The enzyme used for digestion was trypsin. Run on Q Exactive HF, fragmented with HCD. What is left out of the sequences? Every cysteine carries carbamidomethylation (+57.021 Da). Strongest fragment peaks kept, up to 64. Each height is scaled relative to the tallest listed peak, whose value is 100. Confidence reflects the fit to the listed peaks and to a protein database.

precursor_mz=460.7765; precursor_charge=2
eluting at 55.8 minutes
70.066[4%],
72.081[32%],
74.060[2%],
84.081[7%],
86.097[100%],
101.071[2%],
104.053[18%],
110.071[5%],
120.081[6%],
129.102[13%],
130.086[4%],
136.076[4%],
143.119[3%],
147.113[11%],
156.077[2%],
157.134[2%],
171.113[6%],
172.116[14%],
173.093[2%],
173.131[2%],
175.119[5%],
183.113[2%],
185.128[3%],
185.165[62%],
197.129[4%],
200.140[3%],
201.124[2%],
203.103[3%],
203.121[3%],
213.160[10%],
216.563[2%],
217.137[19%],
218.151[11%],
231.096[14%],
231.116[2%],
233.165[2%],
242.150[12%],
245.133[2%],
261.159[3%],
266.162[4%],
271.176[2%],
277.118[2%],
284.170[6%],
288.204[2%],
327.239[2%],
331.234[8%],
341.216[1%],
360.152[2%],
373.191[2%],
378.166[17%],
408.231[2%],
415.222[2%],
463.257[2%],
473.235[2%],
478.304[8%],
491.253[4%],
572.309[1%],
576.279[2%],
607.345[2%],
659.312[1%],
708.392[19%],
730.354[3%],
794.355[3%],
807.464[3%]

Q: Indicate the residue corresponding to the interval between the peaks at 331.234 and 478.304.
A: Observed difference: 147.070. Matching residue: phenylalanine (F). Residue mass: 147.068.

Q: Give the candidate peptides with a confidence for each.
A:
  LVTEFLAK - 99%

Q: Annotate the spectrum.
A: V immonium (72.081), T immonium (74.060), K-NH3 immonium (84.081), L/I immonium (86.097), F immonium (120.081), y1-H2O (129.102), y1-NH3 (130.086), y1 (147.113), internal-LA-CO (157.134), internal-LA (185.128), a2 (185.165), y2-H2O (200.140), y2-NH3 (201.124), internal-TE-CO (203.103), b2 (213.160), y2 (218.151), internal-TE (231.096), internal-FL-CO (233.165), internal-FL (261.159), internal-EF (277.118), y3 (331.234), internal-TEF (378.166), y4 (478.304), internal-TEFL (491.253), b5-H2O (572.309), y5 (607.345), y6 (708.392), y7 (807.464)

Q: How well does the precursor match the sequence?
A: A theoretical m/z of 460.7762 puts the error at +0.6 ppm.

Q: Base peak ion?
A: That peak, m/z 86.097, is L/I immonium: the immonium ion of leucine or isoleucine.

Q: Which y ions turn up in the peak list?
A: y1, y2, y3, y4, y5, y6 and y7.

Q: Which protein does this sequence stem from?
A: All-trans-retinol dehydrogenase [NAD(+)] ADH7 (ADH7, P40394), residues 343 to 350.